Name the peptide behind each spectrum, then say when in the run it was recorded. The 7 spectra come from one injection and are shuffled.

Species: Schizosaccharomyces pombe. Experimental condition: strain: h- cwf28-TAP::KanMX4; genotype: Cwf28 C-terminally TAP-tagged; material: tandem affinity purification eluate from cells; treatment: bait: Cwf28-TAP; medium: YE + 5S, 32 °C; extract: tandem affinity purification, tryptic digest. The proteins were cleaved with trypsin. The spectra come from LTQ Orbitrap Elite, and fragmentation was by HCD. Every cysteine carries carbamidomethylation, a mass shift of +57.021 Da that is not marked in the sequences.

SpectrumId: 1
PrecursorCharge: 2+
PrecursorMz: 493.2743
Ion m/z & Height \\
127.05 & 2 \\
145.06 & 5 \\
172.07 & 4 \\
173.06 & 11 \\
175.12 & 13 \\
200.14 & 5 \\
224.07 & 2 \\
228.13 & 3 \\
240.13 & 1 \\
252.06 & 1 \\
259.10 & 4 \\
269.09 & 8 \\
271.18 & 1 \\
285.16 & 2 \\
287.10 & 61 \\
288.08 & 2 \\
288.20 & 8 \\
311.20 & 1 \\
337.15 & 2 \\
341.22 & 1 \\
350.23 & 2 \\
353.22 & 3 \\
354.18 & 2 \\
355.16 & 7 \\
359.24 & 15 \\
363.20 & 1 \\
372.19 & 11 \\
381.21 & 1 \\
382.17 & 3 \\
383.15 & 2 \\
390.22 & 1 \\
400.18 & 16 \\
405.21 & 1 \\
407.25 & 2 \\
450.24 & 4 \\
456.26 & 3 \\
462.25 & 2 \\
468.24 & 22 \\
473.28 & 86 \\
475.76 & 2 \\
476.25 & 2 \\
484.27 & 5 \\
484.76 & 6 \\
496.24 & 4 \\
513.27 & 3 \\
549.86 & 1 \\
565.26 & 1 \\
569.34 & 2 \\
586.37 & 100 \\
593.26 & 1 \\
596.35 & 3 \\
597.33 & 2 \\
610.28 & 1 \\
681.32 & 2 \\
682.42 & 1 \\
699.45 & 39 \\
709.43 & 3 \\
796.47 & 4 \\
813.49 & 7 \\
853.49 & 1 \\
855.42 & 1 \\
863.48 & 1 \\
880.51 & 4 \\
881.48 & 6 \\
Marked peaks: 175.12: y1; 288.20: y2; 359.24: y3; 473.28: y4; 586.37: y5; 699.45: y6; 350.23: y6++; 813.49: y7; 407.25: y7++; 173.06: b2; 287.10: b3; 400.18: b4; 513.27: b5; 271.18: y2-NH3; 456.26: y4-NH3; 569.34: y5-NH3; 682.42: y6-NH3; 796.47: y7-NH3; 853.49: y8-NH3; 269.09: b3-H2O; 382.17: b4-H2O; 383.15: b4-NH3; 496.24: b5-NH3; 610.28: b6-NH3; 681.32: b7-NH3; 145.06: a2; 259.10: a3; 372.19: a4; 484.27: prec-H2O++; 484.76: prec-NH3++; 172.07: internal GN; 200.14: internal NL-CO; 228.13: internal NL; 285.16: internal GNL; 341.22: internal NLL
Putative IDs:
* DGNLLNAIR, probability 99%
Recorded at 54.5 min

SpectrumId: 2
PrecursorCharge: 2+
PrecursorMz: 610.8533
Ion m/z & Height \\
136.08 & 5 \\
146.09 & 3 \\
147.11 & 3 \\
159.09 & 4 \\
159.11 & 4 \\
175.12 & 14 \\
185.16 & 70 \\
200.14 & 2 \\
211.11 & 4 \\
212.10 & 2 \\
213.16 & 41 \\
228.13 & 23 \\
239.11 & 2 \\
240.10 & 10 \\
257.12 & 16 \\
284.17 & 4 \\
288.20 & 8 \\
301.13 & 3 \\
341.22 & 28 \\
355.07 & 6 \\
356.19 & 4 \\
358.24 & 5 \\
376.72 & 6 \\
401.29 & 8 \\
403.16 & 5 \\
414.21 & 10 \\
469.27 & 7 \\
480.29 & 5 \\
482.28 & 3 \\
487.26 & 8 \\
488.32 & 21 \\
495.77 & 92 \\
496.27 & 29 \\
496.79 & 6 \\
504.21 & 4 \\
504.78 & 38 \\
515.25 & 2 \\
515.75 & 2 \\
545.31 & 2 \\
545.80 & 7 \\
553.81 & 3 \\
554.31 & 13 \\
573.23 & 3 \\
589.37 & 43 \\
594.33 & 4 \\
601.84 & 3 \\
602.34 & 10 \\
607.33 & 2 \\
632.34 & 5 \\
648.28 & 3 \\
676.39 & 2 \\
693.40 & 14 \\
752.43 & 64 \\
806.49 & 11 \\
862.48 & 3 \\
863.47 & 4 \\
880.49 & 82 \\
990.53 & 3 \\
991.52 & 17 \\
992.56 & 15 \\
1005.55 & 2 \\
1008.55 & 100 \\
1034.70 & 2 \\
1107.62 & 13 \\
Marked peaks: 175.12: y1; 288.20: y2; 401.29: y3; 488.32: y4; 589.37: y5; 752.43: y6; 376.72: y6++; 880.49: y7; 1008.55: y8; 504.78: y8++; 1107.62: y9; 554.31: y9++; 213.16: b2; 341.22: b3; 469.27: b4; 632.34: b5; 862.48: y7-H2O; 863.47: y7-NH3; 990.53: y8-H2O; 991.52: y8-NH3; 495.77: y8-H2O++; 496.27: y8-NH3++; 545.31: y9-H2O++; 545.80: y9-NH3++; 185.16: a2; 602.34: prec-NH3++; 257.12: internal QQ; 356.19: internal VQQ; 136.08: imm Y
Putative IDs:
* IVQQYTSLIR, probability 99%
Another precursor seems to contribute: INWIVNPVHK (2+, m/z 610.35): 147.11: y1; 228.13: b2; 284.17: y2; 414.21: b3; 480.29: y4; 594.33: y5; 693.40: y6; 806.49: y7; 992.56: y8
Recorded at 50.1 min

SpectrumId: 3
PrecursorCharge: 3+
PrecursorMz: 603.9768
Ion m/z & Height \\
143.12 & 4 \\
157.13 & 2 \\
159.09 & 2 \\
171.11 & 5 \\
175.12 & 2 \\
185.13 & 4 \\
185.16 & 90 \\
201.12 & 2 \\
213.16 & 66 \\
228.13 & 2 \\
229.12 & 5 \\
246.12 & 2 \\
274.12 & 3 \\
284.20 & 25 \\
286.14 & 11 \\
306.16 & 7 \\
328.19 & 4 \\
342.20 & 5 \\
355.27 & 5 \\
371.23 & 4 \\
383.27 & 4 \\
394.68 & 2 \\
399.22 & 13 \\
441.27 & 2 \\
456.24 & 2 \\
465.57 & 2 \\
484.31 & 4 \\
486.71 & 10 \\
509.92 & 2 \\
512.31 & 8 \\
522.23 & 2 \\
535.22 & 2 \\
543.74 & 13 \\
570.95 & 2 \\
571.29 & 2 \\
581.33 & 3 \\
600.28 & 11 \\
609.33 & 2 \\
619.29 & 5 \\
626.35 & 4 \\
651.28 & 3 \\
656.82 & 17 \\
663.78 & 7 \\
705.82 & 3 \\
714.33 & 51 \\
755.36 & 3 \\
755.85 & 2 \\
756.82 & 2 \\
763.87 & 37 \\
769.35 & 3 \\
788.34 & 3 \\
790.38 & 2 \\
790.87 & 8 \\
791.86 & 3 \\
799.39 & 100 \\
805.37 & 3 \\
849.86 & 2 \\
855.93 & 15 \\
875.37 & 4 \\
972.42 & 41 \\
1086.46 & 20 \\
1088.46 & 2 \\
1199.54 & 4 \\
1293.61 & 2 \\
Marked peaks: 175.12: y1; 306.16: y2; 522.23: y4; 651.28: y5; 788.34: y6; 394.68: y6++; 875.37: y7; 972.42: y8; 486.71: y8++; 1086.46: y9; 543.74: y9++; 1199.54: y10; 600.28: y10++; 656.82: y11++; 714.33: y12++; 763.87: y13++; 799.39: y14++; 855.93: y15++; 570.95: y15+++; 213.16: b2; 284.20: b3; 383.27: b4; 535.22: y9-NH3++; 705.82: y12-NH3++; 755.36: y13-NH3++; 790.38: y14-H2O++; 790.87: y14-NH3++; 185.16: a2; 355.27: a4; 143.12: internal AV-CO; 157.13: internal LA-CO; 171.11: internal AV; 185.13: internal LA; 201.12: internal DL-CO; 228.13: internal LN; 229.12: internal DL; 286.14: internal AVD; 328.19: internal VDL; 342.20: internal DLL; 399.22: internal LAVD; 441.27: internal VDLL; 456.24: internal DLLN; 571.29: y15+++ 13C
Putative IDs:
* VLAVDLLNPSHESEMR, probability 99%
Recorded at 55.2 min

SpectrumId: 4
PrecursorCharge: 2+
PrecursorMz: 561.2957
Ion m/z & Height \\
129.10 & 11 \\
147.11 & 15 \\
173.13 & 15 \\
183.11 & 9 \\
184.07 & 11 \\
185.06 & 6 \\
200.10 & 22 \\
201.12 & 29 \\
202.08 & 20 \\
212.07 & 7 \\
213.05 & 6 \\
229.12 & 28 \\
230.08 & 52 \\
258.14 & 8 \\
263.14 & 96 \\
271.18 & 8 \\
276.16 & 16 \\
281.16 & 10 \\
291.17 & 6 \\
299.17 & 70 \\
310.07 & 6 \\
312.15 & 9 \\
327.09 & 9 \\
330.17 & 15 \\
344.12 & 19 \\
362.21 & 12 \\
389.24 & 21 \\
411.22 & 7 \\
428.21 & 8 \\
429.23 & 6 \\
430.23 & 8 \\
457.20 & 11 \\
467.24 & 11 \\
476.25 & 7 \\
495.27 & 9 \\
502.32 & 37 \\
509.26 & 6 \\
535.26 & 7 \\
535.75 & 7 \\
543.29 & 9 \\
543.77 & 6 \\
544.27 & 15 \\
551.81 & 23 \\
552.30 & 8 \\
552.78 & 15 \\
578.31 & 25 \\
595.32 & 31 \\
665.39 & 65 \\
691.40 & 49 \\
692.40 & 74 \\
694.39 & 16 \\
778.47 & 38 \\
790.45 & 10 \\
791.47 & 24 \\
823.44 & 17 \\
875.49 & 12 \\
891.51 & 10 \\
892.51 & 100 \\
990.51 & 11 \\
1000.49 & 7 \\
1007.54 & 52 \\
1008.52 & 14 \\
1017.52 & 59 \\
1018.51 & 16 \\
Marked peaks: 147.11: y1; 276.16: y2; 389.24: y3; 502.32: y4; 665.39: y5; 778.47: y6; 892.51: y7; 1007.54: y8; 230.08: b2; 344.12: b3; 457.20: b4; 129.10: y1-H2O; 258.14: y2-H2O; 875.49: y7-NH3; 990.51: y8-NH3; 495.27: y8-H2O++; 212.07: b2-H2O; 213.05: b2-NH3; 327.09: b3-NH3; 202.08: a2; 552.78: prec-NH3++
Putative IDs:
* NDNLYLLEK, probability 99%
Recorded at 52.3 min

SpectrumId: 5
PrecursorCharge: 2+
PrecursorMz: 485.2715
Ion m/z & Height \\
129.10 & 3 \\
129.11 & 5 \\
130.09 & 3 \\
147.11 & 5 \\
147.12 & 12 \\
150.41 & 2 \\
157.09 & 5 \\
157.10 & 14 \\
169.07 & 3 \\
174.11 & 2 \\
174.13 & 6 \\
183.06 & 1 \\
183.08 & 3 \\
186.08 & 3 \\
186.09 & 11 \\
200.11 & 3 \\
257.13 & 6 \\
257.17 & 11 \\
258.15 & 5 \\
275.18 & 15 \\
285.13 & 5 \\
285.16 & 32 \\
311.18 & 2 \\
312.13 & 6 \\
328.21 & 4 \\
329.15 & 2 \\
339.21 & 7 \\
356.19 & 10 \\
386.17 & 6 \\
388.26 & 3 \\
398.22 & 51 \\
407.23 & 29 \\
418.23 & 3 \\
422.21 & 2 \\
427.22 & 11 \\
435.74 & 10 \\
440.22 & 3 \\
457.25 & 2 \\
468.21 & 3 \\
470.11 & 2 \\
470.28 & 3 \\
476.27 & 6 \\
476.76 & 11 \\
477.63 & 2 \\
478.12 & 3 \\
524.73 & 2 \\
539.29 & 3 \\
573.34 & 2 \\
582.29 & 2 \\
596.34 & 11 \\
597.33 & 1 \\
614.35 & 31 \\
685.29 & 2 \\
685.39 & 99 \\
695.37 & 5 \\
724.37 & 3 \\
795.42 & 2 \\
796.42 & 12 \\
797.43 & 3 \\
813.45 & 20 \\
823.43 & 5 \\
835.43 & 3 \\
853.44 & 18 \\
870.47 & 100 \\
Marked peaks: 614.35: y5; 685.39: y6; 813.45: y7; 407.23: y7++; 870.47: y8; 435.74: y8++; 356.19: b4; 582.29: b6; 695.37: b7; 823.43: b8; 596.34: y5-H2O; 597.33: y5-NH3; 796.42: y7-NH3; 398.22: y7-H2O++; 853.44: y8-NH3; 427.22: y8-NH3++; 476.27: prec-H2O++; 476.76: prec-NH3++; 386.17: internal GQAE
Putative IDs:
* VGQAEPIQK, probability 99%
Recorded at 31.4 min

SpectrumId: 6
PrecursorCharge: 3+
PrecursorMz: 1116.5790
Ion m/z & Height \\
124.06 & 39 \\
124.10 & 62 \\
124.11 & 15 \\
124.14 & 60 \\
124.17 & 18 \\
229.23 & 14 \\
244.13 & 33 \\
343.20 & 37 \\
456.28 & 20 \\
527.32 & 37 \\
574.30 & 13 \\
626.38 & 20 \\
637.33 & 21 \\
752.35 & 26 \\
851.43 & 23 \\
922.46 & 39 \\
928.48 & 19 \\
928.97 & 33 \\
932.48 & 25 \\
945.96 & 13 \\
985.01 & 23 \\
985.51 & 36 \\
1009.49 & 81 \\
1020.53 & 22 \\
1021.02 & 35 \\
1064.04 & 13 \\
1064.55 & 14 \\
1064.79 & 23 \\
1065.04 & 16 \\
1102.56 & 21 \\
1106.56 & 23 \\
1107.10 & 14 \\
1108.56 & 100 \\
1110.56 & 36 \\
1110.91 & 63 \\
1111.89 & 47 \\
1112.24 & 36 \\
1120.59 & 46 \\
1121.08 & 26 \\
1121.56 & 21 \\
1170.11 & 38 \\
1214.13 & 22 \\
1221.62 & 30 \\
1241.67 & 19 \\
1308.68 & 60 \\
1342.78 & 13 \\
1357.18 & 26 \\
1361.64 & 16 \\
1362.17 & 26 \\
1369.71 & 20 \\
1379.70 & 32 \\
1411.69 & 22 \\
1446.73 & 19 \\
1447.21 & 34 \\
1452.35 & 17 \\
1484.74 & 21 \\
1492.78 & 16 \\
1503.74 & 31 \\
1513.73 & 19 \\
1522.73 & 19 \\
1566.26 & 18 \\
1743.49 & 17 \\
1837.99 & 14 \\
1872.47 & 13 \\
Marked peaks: 637.33: y6; 752.35: y7; 851.43: y8; 922.46: y9; 1009.49: y10; 1108.56: y11; 1221.62: y12; 1308.68: y13; 1379.70: y14; 1492.78: y15; 932.48: y18++; 1446.73: y27++; 244.13: b3; 343.20: b4; 456.28: b5; 527.32: b6; 626.38: b7; 1369.71: b13; 1484.74: b14; 928.48: b17++; 985.01: b18++; 1020.53: b19++; 1064.04: b20++; 1120.59: b21++; 1170.11: b22++; 1110.56: y21-NH3++; 1513.73: b29-NH3++; 1110.91: prec-NH3+++; 985.51: b18++ 13C; 1021.02: b19++ 13C
Putative IDs:
* TAAVLAVTEVREEDKNELASIVSAVDANFSAK, probability 99%
Recorded at 2.6 min

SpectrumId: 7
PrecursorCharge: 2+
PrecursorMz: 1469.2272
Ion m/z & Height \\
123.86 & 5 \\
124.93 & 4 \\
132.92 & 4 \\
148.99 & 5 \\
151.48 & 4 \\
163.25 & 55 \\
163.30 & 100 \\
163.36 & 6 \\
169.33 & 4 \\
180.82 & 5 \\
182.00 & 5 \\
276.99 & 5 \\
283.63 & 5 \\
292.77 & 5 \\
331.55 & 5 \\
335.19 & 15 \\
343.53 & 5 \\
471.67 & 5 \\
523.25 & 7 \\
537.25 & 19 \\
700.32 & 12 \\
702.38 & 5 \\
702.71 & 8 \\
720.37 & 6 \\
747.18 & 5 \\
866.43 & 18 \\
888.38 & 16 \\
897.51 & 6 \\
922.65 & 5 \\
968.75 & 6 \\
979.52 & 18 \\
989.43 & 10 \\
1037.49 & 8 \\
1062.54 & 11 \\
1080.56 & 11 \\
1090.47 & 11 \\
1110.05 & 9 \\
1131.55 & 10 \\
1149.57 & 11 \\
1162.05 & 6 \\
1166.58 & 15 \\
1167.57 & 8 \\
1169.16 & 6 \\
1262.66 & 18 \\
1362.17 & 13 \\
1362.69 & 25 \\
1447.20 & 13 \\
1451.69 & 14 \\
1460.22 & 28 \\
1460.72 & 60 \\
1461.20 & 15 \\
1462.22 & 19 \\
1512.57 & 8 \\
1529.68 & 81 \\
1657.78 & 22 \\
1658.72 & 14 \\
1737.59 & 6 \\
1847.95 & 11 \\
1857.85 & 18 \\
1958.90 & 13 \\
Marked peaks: 335.19: y3; 537.25: y5; 700.32: y6; 888.38: y8; 989.43: y9; 1090.47: y10; 1529.68: y14; 1657.78: y15; 1958.90: y18; 1110.05: y20++; 1166.58: y21++; 1362.17: y24++; 866.43: b7; 979.52: b8; 1080.56: b9; 1847.95: b16; 1062.54: b9-H2O; 1149.57: b10-H2O; 1262.66: b11-H2O; 1460.22: prec-H2O++; 1460.72: prec-NH3++
Putative IDs:
* VDYLDLFLTSLKPENVTTGMYSDTSK, probability 99%
Recorded at 76.5 min